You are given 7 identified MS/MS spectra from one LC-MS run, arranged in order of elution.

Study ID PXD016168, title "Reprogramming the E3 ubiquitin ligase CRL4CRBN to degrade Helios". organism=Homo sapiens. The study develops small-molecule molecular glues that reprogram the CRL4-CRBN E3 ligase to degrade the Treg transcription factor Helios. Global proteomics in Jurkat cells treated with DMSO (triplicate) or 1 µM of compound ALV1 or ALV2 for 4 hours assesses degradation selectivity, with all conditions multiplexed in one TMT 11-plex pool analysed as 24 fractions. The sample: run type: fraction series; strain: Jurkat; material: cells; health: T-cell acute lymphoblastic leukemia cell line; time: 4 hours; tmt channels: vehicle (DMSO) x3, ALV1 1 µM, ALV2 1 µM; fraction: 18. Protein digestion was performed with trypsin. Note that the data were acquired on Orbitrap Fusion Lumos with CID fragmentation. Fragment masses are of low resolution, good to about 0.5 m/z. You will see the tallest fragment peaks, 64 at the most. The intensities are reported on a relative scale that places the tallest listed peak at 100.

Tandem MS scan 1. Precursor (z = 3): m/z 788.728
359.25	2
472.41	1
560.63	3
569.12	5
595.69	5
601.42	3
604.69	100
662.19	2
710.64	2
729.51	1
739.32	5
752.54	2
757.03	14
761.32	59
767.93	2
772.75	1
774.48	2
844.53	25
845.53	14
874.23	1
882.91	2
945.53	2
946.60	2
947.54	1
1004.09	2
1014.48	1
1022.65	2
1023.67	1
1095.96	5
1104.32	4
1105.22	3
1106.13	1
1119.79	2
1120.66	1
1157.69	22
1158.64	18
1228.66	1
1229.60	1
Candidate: (+229.16)-ELEQDTPDAPPRPTSYYR [99%]
Fragment matches: {"359.25": "b1", "472.41": "b2", "569.12": "y9^2+", "601.42": "b3", "604.69": "y10^2+", "729.51": "b4", "761.32": "y13^2+", "844.53": "b5", "845.53": "b5 isotope", "945.53": "b6", "1157.69": "b8", "1158.64": "b8 isotope", "1228.66": "b9", "1229.60": "b9 isotope"}

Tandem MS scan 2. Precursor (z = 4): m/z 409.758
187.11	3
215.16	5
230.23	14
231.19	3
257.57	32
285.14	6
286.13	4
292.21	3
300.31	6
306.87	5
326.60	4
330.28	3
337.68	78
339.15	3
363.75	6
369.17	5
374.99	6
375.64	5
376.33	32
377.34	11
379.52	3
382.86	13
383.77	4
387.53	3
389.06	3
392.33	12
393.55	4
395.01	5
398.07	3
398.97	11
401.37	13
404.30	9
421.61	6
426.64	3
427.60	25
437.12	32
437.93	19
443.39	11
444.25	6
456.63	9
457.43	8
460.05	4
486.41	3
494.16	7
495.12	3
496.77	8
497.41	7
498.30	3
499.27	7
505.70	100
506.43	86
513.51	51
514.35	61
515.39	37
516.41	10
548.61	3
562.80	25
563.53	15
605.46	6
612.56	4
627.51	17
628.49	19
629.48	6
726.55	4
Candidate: (+229.16)-VNAIHFLVHK(+229.16) [99%]
Fragment matches: {"337.68": "y6^3+", "376.33": "y1", "377.34": "y1 isotope", "382.86": "b5^2+", "398.97": "y8^3+", "437.12": "y5^2+", "443.39": "b2", "456.63": "b6^2+", "486.41": "a3", "505.70": "y6^2+", "513.51": "y2", "514.35": "b3", "562.80": "b8^2+", "612.56": "y3", "627.51": "b4"}

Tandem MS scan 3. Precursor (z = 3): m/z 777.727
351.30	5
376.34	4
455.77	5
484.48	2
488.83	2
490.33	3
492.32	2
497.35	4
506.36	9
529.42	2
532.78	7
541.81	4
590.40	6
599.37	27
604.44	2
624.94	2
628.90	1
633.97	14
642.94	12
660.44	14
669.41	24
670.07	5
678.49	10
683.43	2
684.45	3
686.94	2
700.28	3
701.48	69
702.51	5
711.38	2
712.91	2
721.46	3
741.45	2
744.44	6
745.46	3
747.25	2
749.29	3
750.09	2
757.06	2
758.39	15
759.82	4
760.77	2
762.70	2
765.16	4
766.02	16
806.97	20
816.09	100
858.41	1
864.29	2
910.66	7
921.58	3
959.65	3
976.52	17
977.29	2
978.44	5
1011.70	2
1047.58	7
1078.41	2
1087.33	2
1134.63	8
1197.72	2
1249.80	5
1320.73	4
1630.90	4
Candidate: (+229.16)-WLMLHTADSAC(+57.02)DPNNK(+229.16) [99%]
Fragment matches: {"351.30": "y4^2+", "376.34": "y1", "455.77": "b5^2+", "490.33": "y2", "506.36": "b6^2+", "529.42": "b2", "541.81": "b7^2+", "590.40": "b8-H2O^2+", "599.37": "b8^2+", "604.44": "y3", "642.94": "b9^2+", "660.44": "b3", "669.41": "b10-H2O^2+", "678.49": "b10^2+", "684.45": "y4-NH3", "701.48": "y4", "758.39": "b11^2+", "806.97": "b12-H2O^2+", "816.09": "b12^2+", "910.66": "b5", "921.58": "b14^2+", "976.52": "y6", "978.44": "b15^2+", "1047.58": "y7", "1134.63": "y8", "1197.72": "b8", "1320.73": "y10", "1630.90": "b12"}

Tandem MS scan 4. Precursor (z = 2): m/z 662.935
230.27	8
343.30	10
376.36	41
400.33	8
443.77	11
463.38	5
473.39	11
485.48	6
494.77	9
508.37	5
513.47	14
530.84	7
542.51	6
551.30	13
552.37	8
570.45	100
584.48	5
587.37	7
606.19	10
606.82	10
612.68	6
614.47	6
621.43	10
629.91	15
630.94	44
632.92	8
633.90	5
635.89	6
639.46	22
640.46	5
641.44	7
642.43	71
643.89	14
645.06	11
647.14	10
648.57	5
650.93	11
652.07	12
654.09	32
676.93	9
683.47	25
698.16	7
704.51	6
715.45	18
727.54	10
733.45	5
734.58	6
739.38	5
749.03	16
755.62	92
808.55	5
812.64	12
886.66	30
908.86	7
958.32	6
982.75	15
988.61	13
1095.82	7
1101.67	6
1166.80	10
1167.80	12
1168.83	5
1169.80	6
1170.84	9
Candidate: (+229.16)-LGLEIPPK(+229.16) [99%]
Fragment matches: {"343.30": "b1", "376.36": "y1", "400.33": "b2", "463.38": "y6^2+", "473.39": "y2", "485.48": "a3", "513.47": "b3", "570.45": "y3", "614.47": "a4", "642.43": "b4", "654.09": "precursor-H2O^2+", "683.47": "y4", "727.54": "a5", "755.62": "b5", "812.64": "y5", "982.75": "y7"}

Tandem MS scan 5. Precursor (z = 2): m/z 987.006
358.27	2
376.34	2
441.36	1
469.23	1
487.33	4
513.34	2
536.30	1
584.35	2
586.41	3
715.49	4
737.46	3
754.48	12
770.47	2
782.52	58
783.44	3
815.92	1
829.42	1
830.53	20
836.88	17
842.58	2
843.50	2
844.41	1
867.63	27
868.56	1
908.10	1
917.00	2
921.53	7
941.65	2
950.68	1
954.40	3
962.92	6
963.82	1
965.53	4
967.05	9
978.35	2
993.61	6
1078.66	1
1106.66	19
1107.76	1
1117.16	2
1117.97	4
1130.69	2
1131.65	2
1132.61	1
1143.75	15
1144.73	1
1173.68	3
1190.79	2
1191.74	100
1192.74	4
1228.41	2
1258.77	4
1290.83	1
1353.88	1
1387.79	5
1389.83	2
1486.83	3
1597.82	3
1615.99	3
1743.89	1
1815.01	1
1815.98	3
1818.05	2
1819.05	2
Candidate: (+229.16)-QEVEDYLPSFC(+57.02)K(+229.16) [99%]
Fragment matches: {"376.34": "y1", "487.33": "b2", "586.41": "b3", "715.49": "b4", "770.47": "y4", "830.53": "b5", "867.63": "y5", "868.56": "y5 isotope", "965.53": "a6", "978.35": "precursor-H2O^2+", "993.61": "b6", "1106.66": "b7", "1107.76": "b7 isotope", "1143.75": "y7", "1144.73": "y7 isotope", "1258.77": "y8", "1387.79": "y9", "1486.83": "y10", "1597.82": "b11", "1615.99": "y11"}

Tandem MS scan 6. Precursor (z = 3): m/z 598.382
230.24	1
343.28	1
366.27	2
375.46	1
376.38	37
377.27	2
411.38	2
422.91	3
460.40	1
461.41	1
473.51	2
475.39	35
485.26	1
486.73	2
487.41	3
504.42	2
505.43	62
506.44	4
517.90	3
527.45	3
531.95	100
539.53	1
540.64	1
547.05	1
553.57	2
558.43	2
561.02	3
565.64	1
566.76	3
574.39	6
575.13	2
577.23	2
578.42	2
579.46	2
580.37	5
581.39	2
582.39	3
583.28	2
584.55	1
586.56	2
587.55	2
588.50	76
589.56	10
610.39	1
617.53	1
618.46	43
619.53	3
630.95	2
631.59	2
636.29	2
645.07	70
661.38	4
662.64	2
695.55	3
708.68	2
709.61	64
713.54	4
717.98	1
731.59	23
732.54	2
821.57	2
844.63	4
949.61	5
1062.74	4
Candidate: (+229.16)-HIVELQIILEK(+229.16) [99%]
Fragment matches: {"376.38": "y1", "377.27": "y1 isotope", "411.38": "b5^2+", "422.91": "y5^2+", "475.39": "b6^2+", "505.43": "y2", "506.44": "y2 isotope", "531.95": "b7^2+", "588.50": "b8^2+", "618.46": "y3", "619.53": "y3 isotope", "645.07": "b9^2+", "709.61": "b10^2+", "713.54": "y4-H2O", "731.59": "y4", "732.54": "y4 isotope", "821.57": "b5", "844.63": "y5", "949.61": "b6", "1062.74": "b7"}

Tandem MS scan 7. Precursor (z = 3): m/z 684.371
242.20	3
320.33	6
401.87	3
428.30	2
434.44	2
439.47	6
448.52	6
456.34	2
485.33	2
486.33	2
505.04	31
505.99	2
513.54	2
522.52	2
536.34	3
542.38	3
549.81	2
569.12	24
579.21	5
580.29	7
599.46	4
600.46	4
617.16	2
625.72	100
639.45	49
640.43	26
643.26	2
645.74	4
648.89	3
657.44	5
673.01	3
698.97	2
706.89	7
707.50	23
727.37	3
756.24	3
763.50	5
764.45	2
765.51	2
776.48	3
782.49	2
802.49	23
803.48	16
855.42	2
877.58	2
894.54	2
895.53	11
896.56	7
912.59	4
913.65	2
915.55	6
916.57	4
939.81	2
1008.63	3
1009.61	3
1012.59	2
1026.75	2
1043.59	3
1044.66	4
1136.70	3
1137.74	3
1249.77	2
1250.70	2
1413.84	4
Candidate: (+229.16)-M(+15.99)GGFGSIIQLYPGGGPVR [99%]
Fragment matches: {"401.87": "y8^2+", "428.30": "y4", "485.33": "y5", "505.04": "b8^2+", "522.52": "y10^2+", "542.38": "y6", "569.12": "b9^2+", "625.72": "b10^2+", "639.45": "y7", "640.43": "y7 isotope", "706.89": "b11^2+", "707.50": "y14^2+", "782.49": "b6", "802.49": "y8", "895.53": "b7", "896.56": "b7 isotope", "915.55": "y9", "916.57": "y9 isotope", "1008.63": "b8", "1009.61": "b8 isotope", "1043.59": "y10", "1136.70": "b9", "1249.77": "b10", "1413.84": "y14"}